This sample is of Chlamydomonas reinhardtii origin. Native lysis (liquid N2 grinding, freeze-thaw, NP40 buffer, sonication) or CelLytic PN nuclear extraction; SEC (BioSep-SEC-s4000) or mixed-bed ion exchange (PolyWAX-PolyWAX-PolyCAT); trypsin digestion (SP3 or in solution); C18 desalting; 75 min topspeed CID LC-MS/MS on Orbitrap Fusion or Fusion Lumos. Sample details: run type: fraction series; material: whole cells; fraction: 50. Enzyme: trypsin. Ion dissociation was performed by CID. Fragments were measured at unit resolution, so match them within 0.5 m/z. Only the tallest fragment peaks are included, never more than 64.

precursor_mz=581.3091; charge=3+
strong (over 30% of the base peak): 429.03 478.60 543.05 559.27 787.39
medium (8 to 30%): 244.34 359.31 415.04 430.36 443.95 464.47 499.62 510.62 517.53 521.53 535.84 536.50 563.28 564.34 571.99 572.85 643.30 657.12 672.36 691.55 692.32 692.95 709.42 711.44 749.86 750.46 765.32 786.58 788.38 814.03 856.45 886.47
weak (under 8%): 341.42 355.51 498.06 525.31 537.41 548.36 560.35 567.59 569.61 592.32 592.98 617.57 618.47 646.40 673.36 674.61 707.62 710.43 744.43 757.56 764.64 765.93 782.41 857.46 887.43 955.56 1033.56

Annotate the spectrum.
359.31	y3 +DPK
430.36	y4 +A
559.27	y5 +E
672.36	y6 +L
787.39	y7 +D
886.47	y8 +V
443.95	y8^2
1033.56	y9 +F
517.53	y9^2
786.58	y14^2
709.42	b7
856.45	b8 +F
429.03	b8^2
955.56	b9 +V
478.60	b9^2
535.84	b10^2 +D
592.32	b11^2 +L
657.12	b12^2 +E
749.86	b14^2 +AD
692.32	b13^2 or b7-NH3
560.35	y5 M+1
673.36	y6 M+1
710.43	b7 M+1
788.38	y7 M+1
857.46	b8 M+1
887.43	y8 M+1

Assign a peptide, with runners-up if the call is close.
- AVGRDPLFVDLEADPK (99%)

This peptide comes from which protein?
YbaK/aminoacyl-tRNA synthetase-associated domain-containing protein (CHLRE_10g425950v5, A0A2K3D9I0), residues 154 to 169.